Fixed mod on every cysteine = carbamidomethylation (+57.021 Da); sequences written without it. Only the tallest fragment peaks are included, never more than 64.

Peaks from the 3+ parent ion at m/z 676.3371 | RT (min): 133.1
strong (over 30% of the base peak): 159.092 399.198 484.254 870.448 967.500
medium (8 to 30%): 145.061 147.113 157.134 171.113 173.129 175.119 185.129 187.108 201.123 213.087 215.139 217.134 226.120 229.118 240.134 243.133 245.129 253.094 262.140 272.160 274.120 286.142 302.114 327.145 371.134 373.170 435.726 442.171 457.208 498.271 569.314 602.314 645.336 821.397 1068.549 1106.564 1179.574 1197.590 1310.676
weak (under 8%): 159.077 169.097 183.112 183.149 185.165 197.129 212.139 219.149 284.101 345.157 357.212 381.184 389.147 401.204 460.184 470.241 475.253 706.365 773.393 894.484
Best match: GSIDWSAIETPPQFVHDK
Certainty: 99%
PTMs: none | Mass error: +4.9 ppm | Share of listed intensity explained: 73% | Cleavages seen: 13 of 17 | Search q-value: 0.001 | Species: Caenorhabditis elegans | Measured neutral mass: 2025.989 Da | Peptide ends: one end was not made by the enzyme
Explained peaks:
y1 147.113
y2 262.140
y3 399.198
y4 498.271
y5 645.336
y6 773.393
y7 870.448
y7^2+ 435.726
y8 967.500
y8^2+ 484.254
y9 1068.549
y10 1197.590
y11 1310.676
b2 145.061
b4 373.170
y8-18^2+ 475.253
y10-18 1179.574
b3-18 240.134
AI-28 internal 157.134
SA internal 159.077
SI-28 internal 173.129
SI-18 internal 183.112
AI internal 185.129
SI internal 201.123
IE-28 internal 215.139
PQ internal 226.120
ID internal 229.118
IE internal 243.133
HD internal 253.094
SAI internal 272.160
WS internal 274.120
DW internal 302.114
WSA-18 internal 327.145
WSA internal 345.157
DWS-18 internal 371.134
DWS internal 389.147
SAIE internal 401.204
DWSA internal 460.184
PPQF internal 470.241
PPQFVH internal 706.365
Imm-W 159.092

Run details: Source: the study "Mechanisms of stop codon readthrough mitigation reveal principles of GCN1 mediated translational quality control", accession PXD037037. Species in the dataset: Caenorhabditis elegans and Homo sapiens. Proteolytic enzyme: trypsin. Data were collected with HCD fragmentation on Q Exactive HF.